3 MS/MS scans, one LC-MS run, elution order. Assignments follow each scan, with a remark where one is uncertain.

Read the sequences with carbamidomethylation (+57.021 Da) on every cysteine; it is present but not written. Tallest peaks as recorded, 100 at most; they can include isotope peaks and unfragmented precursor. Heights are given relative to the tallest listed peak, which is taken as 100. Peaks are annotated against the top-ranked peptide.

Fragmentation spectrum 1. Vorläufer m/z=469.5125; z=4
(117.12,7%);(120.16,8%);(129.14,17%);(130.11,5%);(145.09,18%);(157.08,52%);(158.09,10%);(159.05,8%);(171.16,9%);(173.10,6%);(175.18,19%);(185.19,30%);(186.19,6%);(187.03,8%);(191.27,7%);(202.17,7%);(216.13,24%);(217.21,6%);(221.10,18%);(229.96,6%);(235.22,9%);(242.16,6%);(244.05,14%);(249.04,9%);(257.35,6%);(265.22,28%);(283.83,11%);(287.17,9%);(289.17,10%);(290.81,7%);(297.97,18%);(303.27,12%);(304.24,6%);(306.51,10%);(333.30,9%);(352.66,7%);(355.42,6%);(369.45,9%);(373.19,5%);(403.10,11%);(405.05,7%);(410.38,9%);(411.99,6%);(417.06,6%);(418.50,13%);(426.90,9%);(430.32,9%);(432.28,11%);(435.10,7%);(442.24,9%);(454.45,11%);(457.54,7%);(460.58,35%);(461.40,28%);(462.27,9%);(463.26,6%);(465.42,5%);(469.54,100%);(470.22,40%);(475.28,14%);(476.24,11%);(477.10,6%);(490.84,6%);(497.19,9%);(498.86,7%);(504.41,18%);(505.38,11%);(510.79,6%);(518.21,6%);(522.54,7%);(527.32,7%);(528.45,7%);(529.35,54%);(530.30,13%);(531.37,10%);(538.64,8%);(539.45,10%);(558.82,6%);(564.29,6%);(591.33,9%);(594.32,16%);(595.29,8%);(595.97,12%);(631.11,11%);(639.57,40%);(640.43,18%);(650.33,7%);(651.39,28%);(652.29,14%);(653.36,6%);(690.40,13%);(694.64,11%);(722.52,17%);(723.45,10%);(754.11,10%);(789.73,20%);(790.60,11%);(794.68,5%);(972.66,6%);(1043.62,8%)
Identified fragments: nothing assigned
Plausible peptides: no peptide assigned
Precursor neutral mass: 1874.021 Da

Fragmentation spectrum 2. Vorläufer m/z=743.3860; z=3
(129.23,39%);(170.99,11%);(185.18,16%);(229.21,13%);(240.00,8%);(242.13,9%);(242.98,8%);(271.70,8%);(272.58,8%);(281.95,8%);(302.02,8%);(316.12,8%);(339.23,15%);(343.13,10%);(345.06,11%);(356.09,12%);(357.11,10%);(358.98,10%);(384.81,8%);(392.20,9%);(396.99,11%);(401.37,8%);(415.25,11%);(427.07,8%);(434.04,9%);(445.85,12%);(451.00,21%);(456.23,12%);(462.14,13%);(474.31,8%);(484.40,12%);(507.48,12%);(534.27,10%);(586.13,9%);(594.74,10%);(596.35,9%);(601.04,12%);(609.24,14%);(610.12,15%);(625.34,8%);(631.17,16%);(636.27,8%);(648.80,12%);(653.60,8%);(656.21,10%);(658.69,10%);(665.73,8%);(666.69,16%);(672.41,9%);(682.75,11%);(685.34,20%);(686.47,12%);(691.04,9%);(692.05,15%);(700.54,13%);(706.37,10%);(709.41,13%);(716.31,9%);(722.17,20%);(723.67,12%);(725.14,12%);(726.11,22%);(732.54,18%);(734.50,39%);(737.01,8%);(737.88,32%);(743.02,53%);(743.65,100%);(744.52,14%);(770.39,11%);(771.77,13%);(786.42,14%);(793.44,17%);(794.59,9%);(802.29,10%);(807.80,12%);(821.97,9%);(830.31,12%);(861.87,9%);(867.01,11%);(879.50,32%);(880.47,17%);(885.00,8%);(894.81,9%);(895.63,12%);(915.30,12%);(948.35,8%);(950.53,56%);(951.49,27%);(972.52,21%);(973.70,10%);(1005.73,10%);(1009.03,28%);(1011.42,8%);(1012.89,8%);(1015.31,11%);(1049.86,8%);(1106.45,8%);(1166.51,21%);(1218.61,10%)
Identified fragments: nothing assigned
Plausible peptides: no confident match
Precursor neutral mass: 2227.136 Da

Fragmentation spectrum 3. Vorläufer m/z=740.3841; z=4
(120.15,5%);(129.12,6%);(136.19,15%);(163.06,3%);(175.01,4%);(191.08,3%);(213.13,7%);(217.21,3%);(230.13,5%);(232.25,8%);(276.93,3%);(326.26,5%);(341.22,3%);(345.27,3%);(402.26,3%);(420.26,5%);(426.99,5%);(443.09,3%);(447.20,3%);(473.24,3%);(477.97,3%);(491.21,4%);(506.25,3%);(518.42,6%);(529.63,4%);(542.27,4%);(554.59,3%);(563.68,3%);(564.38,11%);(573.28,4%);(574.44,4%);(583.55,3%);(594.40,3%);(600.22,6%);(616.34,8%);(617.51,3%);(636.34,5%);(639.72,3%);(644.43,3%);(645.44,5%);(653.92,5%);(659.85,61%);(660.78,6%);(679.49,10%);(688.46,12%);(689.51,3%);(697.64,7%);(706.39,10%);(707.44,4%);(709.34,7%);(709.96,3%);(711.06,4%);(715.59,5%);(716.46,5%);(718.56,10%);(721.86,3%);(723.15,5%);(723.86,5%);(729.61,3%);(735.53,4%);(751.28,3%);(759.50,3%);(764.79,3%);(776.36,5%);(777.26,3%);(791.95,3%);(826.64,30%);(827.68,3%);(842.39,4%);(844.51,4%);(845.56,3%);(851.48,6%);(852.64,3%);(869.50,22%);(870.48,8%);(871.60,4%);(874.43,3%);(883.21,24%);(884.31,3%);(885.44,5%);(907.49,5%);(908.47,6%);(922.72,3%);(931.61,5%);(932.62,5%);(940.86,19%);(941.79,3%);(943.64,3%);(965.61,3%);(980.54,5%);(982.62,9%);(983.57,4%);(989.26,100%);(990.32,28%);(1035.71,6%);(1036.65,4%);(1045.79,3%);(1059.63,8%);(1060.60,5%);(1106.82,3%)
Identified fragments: nothing assigned
Plausible peptides: no reliable match
Precursor neutral mass: 2957.507 Da

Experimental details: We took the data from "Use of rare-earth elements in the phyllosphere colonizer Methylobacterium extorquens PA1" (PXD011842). organism=Methylorubrum extorquens PA1. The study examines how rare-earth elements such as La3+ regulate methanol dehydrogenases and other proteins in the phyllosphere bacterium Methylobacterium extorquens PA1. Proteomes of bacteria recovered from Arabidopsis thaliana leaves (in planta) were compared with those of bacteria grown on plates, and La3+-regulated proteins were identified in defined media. Protease used: trypsin. Peptides were fragmented with HCD and the spectra were recorded on Orbitrap Fusion. Fragment tolerance: 0.5 m/z.